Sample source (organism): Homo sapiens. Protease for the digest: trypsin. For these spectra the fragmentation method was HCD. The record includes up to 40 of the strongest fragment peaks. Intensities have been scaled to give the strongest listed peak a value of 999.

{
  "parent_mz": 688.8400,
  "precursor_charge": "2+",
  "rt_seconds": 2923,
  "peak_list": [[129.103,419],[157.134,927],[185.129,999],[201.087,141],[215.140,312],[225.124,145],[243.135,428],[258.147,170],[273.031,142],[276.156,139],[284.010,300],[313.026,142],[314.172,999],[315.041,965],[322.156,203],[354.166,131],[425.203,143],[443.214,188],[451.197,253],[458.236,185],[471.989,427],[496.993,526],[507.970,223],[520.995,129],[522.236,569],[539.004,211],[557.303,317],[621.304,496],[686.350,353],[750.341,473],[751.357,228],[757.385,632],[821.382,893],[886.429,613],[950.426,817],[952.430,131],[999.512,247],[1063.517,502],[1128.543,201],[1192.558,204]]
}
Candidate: ALELEAEVAEM[+15.9949]R, 0.99
Calculated mass: 1375.6653 Da | Error: +0.1 ppm | Explained intensity: 70% | Protein: Cerebellar degeneration-related protein 2 (CDR2, Q01850) | Location: 247-258 | Precursor neutral mass: 1375.665 Da | Residues whose order the peaks leave open: A1-L2, M11-R12
Peaks accounted for:
mz,ion
185.129,b2
314.172,b3
157.134,a2
821.382,y7
950.426,y8
757.385,y7-CH4SO
886.429,y8-CH4SO
522.236,y4
1063.517,y9
621.304,y5
750.341,y6
243.135,int LE
686.350,y6-CH4SO
557.303,y5-CH4SO
215.140,int LE-CO
451.197,y3
999.512,y9-CH4SO
1192.558,y10
322.156,y2
443.214,int ELEA
458.236,y4-CH4SO
225.124,int LE-H2O
201.087,int EA